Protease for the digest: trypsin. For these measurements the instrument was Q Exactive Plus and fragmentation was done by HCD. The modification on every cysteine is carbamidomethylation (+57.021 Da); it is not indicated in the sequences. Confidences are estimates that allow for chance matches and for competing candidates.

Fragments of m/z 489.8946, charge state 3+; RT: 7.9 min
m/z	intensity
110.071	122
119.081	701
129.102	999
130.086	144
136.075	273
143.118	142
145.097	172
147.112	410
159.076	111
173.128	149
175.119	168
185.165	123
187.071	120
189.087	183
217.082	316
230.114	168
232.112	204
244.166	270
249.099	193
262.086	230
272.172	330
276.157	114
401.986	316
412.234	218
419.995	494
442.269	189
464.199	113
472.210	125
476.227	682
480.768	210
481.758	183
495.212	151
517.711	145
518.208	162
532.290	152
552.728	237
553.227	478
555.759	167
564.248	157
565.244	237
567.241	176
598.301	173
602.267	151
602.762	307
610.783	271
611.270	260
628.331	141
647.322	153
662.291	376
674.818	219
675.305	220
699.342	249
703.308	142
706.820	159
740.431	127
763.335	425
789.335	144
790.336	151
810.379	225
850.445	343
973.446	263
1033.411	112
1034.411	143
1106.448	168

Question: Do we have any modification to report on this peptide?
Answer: None to report.

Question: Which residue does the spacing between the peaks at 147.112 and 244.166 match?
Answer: The distance between the peaks is 97.054, which fits the residue mass of proline (P), 97.053.

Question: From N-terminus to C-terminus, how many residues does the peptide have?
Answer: It has 11 residues.

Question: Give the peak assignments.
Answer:
- y1 +K, 147.112
- y2 +P, 244.166
- y4 +KC, 532.290
- y5 +D, 647.322
- y6 +Y, 810.379
- y7 +Y, 973.446
- y8++ +H, 555.759
- b2 +TQ, 230.114
- y1-H2O, 129.102
- y1-NH3, 130.086
- y9-H2O++, 610.783
- y9-NH3++, 611.270
- y10-H2O++, 674.818
- y10-NH3++, 675.305
- immonium H, 110.071
- immonium Y, 136.075

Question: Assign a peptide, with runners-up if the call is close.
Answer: TQQHYYDKCPK, very high